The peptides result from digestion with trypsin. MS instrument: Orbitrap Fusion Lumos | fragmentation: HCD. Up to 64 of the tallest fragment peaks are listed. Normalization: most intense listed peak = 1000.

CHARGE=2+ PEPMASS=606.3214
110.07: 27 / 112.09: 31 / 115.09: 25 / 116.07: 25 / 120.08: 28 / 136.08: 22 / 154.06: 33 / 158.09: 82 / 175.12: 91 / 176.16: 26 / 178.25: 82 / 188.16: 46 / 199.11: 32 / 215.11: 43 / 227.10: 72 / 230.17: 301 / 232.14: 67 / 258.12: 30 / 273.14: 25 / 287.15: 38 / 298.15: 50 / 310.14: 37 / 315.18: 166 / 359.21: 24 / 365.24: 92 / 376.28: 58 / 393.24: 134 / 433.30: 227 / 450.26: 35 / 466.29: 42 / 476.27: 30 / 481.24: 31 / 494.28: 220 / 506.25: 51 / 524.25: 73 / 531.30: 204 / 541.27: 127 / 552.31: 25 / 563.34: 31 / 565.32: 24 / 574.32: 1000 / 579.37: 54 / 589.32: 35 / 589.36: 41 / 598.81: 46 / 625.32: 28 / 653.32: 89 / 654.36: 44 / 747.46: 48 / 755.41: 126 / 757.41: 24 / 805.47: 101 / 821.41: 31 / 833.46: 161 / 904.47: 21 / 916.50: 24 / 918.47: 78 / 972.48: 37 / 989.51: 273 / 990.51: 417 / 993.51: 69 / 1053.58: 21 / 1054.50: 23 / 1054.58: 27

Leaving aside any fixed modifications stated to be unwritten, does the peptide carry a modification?
Yes (a TMT 6/10/11-plex tag on the N-terminus and oxidation on M6).

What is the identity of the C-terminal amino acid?
Residue: arginine (R).

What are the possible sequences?
[TMT6plex]-YTLPEM[Oxidation]GR (prob. 99%)

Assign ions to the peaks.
{"R-NH3 immonium": 112.09, "Y immonium": 136.08, "y1-NH3": 158.09, "y1": 175.12, "y2-NH3": 215.11, "cleaved tag": 230.17, "y2": 232.14, "y3-CH4SO": 315.18, "a1": 365.24, "b1": 393.24, "a2": 466.29, "b2-H2O": 476.27, "b2": 494.28, "y5-CH4SO": 541.27, "precursor-CH4SO(2+)": 574.32, "a3": 579.37, "b3-H2O": 589.36, "y6-CH4SO": 654.36, "y7-CH4SO": 755.41, "a5": 805.47, "b5": 833.46, "b6-CH4SO": 916.50}

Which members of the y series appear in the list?
y1 and y2.

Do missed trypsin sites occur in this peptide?
Zero missed sites.